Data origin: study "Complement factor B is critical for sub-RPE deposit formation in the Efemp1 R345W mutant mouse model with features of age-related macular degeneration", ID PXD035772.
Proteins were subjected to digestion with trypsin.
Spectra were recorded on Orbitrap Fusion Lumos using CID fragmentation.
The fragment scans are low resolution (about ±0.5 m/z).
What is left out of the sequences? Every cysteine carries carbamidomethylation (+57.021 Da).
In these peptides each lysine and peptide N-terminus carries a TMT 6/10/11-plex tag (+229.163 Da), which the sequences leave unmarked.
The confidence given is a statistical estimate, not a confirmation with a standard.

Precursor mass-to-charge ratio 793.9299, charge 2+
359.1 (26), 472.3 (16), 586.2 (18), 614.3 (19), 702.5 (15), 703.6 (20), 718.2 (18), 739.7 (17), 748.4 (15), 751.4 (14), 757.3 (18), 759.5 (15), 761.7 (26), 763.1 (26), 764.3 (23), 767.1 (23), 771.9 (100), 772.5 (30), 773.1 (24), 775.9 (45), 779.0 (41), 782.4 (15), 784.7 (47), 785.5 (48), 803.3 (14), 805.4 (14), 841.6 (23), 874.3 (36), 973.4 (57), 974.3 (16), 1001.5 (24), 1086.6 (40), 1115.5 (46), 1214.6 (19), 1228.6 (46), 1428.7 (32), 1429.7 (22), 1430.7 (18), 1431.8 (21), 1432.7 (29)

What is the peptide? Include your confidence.
1. ELNCGAVIQTPR | 99%

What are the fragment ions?
359.1 -> b(1) | 472.3 -> b(2) | 586.2 -> b(3) | 614.3 -> y(5) | 784.7 -> prec-H2O++ | 803.3 -> b(5) | 841.6 -> y(8) | 874.3 -> b(6) | 973.4 -> b(7) | 974.3 -> b(7) isotope | 1001.5 -> y(9) | 1086.6 -> b(8) | 1115.5 -> y(10) | 1214.6 -> b(9) | 1228.6 -> y(11)